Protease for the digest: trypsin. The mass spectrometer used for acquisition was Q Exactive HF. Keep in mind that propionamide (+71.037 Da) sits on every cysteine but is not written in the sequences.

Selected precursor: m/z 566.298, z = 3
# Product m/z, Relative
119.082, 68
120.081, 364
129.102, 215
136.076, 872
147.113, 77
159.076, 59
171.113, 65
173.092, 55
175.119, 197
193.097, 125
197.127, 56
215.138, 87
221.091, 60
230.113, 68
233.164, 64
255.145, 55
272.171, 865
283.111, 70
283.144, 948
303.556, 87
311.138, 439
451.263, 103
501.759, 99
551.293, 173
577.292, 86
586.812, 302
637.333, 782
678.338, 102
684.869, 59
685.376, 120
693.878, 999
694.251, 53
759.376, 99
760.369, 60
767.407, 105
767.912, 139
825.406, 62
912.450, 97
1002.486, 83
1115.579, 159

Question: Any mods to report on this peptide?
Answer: No modification to report.

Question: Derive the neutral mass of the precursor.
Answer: Mass (neutral) 1695.872 Da, computed as (m/z − 1.00728) × 3.

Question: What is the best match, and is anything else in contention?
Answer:
#1 YFLTAVSRPGFGEPR (99%)

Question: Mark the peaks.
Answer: 120.081: imm(F), 136.076: imm(Y), 171.113: int AV, 173.092: int TA, 175.119: y1+, 197.127: int LT-H2O, 215.138: int LT, 255.145: y2-NH3+, 272.171: y2+, 283.144: a2+, 311.138: b2+, 501.759: y9++, 551.293: y10++, 586.812: y11++, 637.333: y12++, 684.869: y13-H2O++, 693.878: y13++, 759.376: y7+, 767.407: y14++, 767.912: y14++ isotope

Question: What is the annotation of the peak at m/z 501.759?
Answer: At m/z 501.759 the ion is y9++, which denotes the last 9 residues (SRPGFGEPR), charge 2+.